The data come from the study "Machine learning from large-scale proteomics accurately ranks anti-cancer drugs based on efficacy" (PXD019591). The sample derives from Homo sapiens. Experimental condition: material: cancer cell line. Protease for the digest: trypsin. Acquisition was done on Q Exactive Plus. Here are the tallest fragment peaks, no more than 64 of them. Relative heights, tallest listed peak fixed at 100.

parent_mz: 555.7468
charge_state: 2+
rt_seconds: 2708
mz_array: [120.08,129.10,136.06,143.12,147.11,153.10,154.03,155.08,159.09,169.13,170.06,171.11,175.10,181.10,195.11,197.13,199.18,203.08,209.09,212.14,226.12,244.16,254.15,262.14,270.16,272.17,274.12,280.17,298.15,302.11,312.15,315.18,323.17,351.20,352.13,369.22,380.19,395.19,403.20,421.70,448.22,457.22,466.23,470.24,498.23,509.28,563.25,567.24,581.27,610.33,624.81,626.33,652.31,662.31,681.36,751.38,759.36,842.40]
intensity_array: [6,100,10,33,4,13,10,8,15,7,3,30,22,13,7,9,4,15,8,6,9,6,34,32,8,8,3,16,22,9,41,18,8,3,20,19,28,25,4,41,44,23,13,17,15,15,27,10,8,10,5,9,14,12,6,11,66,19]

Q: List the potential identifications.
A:
1. VAT[Phospho]PVDWKD: very strong

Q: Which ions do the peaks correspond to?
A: 262.14: y2; 448.22: y3; 563.25: y4; 662.31: y5; 759.36: y6; 380.19: y6++; 171.11: b2; 352.13: b3; 842.40: y7-H3PO4; 421.70: y7-H3PO4++; 457.22: y8-H3PO4++; 153.10: b2-H2O; 254.15: b3-H3PO4; 351.20: b4-H3PO4; 751.38: b7-H3PO4; 143.12: a2; 169.13: internal PV-CO; 197.13: internal PV; 274.12: internal DW-CO; 302.11: internal DW; 312.15: internal PVD; 315.18: internal WK; 498.23: internal PVDW; 626.33: internal PVDWK; 159.09: imm(W)

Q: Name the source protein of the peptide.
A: Peroxiredoxin-6 (PRDX6, P30041), residues 175 to 183.